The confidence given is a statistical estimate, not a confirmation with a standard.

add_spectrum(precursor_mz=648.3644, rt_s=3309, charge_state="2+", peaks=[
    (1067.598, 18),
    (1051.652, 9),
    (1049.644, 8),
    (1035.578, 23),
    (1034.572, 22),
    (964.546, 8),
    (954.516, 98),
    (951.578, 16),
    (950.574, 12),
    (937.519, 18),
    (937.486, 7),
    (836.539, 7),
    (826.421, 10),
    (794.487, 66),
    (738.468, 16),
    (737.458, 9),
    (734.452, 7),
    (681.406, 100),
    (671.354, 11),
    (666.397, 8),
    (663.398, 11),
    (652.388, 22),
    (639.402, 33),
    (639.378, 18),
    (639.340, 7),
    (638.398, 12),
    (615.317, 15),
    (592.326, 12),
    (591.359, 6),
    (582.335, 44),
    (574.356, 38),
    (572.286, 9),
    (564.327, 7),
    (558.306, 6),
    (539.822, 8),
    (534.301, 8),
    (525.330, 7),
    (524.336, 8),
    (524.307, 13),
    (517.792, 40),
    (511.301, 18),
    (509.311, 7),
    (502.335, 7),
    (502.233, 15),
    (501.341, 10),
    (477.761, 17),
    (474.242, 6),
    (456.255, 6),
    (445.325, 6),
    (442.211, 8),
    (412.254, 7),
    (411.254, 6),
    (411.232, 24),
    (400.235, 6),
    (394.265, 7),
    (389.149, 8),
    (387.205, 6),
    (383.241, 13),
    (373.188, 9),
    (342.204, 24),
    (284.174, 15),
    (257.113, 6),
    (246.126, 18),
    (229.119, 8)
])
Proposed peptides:
- DLIC[Carbamidomethyl]IVAQVHK (65%)
- DIIC[Carbamidomethyl]IVAQVHK (30%)
Leucine and isoleucine cannot be told apart here.
Explained peaks, taking the likeliest candidate:
284.174 y2
383.241 y3
511.301 y4
582.335 y5
681.406 y6
794.487 y7
954.516 y8
477.761 y8^2+
1067.598 y9
534.301 y9^2+
229.119 b2
342.204 b3
502.233 b4
615.317 b5
937.486 y8-NH3
373.188 C[Carbamidomethyl]IV internal
387.205 LIC[Carbamidomethyl] internal
412.254 IVAQ internal
Probable co-eluting peptide: FPVNVVHGLLAK (2+), giving y5 501.341, y6 638.398, y8 836.539, y9 950.574, y10 1049.644

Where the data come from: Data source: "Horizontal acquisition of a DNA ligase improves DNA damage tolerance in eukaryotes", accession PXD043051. Sample origin: Adineta vaga. Experimental condition: material: whole animal soluble protein extract. The protease used was trypsin. The peptides were measured on timsTOF Pro.